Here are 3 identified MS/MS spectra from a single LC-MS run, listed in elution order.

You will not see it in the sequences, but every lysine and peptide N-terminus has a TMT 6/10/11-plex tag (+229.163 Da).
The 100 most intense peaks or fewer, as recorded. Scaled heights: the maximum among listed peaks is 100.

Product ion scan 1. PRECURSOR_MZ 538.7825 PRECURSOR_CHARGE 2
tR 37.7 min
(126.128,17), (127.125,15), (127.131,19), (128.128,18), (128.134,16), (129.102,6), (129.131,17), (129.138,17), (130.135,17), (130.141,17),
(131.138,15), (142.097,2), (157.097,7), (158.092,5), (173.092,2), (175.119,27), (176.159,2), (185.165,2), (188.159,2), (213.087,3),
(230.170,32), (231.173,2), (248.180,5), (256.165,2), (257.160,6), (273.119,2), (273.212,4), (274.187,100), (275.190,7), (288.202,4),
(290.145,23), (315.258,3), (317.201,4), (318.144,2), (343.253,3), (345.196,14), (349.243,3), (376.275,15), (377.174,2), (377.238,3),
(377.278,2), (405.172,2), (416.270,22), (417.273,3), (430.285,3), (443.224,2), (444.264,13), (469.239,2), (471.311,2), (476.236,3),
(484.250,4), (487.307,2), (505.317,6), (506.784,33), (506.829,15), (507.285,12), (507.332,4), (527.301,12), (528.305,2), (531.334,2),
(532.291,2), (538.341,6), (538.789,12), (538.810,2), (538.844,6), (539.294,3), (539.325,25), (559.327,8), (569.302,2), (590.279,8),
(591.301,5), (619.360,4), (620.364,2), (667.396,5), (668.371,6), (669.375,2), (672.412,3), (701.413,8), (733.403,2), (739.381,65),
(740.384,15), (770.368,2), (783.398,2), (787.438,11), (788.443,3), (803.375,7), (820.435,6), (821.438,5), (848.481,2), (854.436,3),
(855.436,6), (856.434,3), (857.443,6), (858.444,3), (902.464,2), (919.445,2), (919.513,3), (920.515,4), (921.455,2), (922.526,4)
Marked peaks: 175.119: y_1 | 274.187: y_2 | 345.196: b_1 | 444.264: b_2 | 591.301: b_3 | 803.375: b_5 | 158.092: y_1-NH3 | 257.160: y_2-NH3 | 469.239: y_4-NH3 | 569.302: y_5-CH4SO | 668.371: y_6-CH4SO | 527.301: b_3-CH4SO | 739.381: b_5-CH4SO | 317.201: a_1 | 416.270: a_2 | 506.784: prec-CH4SO++ | 230.170: intact tag | 126.128: reporter | 127.125: reporter | 127.131: reporter | 128.128: reporter | 128.134: reporter | 129.131: reporter | 129.138: reporter | 130.135: reporter | 130.141: reporter | 131.138: reporter | 231.173: intact tag M+1 | 275.190: y_2 M+1 | 417.273: a_2 M+1 | 507.285: prec-CH4SO++ M+1 | 528.305: b_3-CH4SO M+1 | 669.375: y_6-CH4SO M+1 | 740.384: b_5-CH4SO M+1
Suggested sequence: DVM[+15.9949]PDVR
ID confidence: 0.95
Explained intensity: 65%
Bonds covered: 5 of 6
Protein: Glucose-6-phosphate isomerase (Pgi, P52029)
Observed mass: 1075.550 Da

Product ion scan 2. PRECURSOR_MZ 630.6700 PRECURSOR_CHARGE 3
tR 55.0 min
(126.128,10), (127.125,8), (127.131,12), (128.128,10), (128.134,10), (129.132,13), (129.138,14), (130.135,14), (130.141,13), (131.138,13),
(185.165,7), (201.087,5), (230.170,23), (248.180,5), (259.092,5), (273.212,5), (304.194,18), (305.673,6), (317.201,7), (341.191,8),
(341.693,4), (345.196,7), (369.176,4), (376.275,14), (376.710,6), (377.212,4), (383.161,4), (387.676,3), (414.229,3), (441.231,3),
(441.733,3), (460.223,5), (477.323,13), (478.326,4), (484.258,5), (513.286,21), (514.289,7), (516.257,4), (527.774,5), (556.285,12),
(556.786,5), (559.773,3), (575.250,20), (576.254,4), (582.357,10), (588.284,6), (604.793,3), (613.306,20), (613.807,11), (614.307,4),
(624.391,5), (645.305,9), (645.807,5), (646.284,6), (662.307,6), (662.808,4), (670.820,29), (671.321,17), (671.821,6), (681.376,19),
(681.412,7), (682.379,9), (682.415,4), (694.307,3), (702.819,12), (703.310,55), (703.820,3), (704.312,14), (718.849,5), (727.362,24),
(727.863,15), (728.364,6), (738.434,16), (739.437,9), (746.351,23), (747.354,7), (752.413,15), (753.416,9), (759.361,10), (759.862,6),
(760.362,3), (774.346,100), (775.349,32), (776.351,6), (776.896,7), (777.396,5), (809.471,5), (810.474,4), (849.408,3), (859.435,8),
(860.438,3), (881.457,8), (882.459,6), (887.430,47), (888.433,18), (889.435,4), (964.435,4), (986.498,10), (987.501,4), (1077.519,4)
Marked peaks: 376.275: y_1 | 477.323: y_2 | 624.391: y_3 | 681.412: y_4 | 738.434: y_5 | 809.471: y_6 | 345.196: b_1 | 513.286: b_3 | 681.376: b_5 | 752.413: b_6 | 881.457: b_7 | 317.201: a_1 | 230.170: intact tag | 126.128: reporter | 127.125: reporter | 127.131: reporter | 128.128: reporter | 128.134: reporter | 129.132: reporter | 129.138: reporter | 130.135: reporter | 130.141: reporter | 131.138: reporter | 478.326: y_2 M+1 | 514.289: b_3 M+1 | 682.379: b_5 M+1 | 682.415: y_4 M+1 | 739.437: y_5 M+1 | 753.416: b_6 M+1 | 810.474: y_6 M+1 | 882.459: b_7 M+1
Suggested sequence: DPAPAAEEAAGGFTK
ID confidence: 0.99
Explained intensity: 31%
Bonds covered: 11 of 14
Protein: La protein homolog (La, P40796)
Observed mass: 1888.988 Da

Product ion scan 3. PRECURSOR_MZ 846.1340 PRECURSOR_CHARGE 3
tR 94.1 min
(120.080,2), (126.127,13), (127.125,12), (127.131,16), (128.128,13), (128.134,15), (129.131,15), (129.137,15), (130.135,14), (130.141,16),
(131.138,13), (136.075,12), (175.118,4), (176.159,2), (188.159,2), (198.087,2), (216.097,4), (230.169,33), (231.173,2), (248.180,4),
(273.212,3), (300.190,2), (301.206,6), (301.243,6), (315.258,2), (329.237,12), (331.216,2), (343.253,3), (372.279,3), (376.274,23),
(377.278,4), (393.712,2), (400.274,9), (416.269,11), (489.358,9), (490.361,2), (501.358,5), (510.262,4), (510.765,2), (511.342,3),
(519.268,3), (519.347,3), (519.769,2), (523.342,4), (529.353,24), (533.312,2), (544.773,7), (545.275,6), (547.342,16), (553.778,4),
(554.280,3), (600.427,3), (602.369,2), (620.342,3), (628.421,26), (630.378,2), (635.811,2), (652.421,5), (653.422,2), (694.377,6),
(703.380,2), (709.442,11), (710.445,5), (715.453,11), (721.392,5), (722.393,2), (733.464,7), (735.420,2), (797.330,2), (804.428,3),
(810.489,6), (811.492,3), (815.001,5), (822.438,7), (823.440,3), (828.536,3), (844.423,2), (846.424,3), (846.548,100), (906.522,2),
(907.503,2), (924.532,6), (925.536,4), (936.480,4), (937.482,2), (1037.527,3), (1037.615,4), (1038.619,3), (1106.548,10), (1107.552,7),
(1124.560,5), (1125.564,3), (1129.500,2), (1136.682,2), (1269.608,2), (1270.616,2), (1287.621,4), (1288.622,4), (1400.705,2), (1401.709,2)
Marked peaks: 376.274: y_1 | 489.358: y_2 | 652.421: y_3 | 709.442: y_4 | 810.489: y_5 | 924.532: y_6 | 1037.615: y_7 | 1136.682: y_8 | 331.216: b_1 | 533.312: b_3 | 620.342: b_4 | 721.392: b_5 | 822.438: b_6 | 936.480: b_7 | 1037.527: b_8 | 1124.560: b_9 | 1287.621: b_10 | 1400.705: b_11 | 906.522: y_6-H2O | 907.503: y_6-NH3 | 703.380: b_5-H2O | 804.428: b_6-H2O | 1106.548: b_9-H2O | 1269.608: b_10-H2O | 136.075: imm. Y | 230.169: intact tag | 126.127: reporter | 127.125: reporter | 127.131: reporter | 128.128: reporter | 128.134: reporter | 129.131: reporter | 129.137: reporter | 130.135: reporter | 130.141: reporter | 131.138: reporter | 231.173: intact tag M+1 | 377.278: y_1 M+1 | 490.361: y_2 M+1 | 653.422: y_3 M+1 | 710.445: y_4 M+1 | 722.393: b_5 M+1 | 811.492: y_5 M+1 | 823.440: b_6 M+1 | 925.536: y_6 M+1 | 937.482: b_7 M+1 | 1038.619: y_7 M+1 | 1107.552: b_9-H2O M+1 | 1125.564: b_9 M+1 | 1270.616: b_10-H2O M+1 | 1288.622: b_10 M+1 | 1401.709: b_11 M+1
Suggested sequence: TTTSTTNTSYIVLNTGYLK
ID confidence: 0.99
Explained intensity: 51%
Bonds covered: 17 of 18
Protein: LD04844p (Dmel\CG1572, Q9VYX8)
Observed mass: 2535.380 Da

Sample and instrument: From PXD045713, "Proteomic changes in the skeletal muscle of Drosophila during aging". Organism: Drosophila melanogaster. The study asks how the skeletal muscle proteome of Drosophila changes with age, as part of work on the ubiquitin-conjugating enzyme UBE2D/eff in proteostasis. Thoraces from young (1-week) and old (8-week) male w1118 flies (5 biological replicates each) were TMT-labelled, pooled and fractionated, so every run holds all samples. Conditions of this sample: run type: fraction series; strain: w1118; material: thorax (skeletal muscle), male; mixed conditions: age 1 week and 8 weeks; fraction: 4. enzyme=trypsin. Fragmentation: HCD; instrument: Orbitrap Fusion.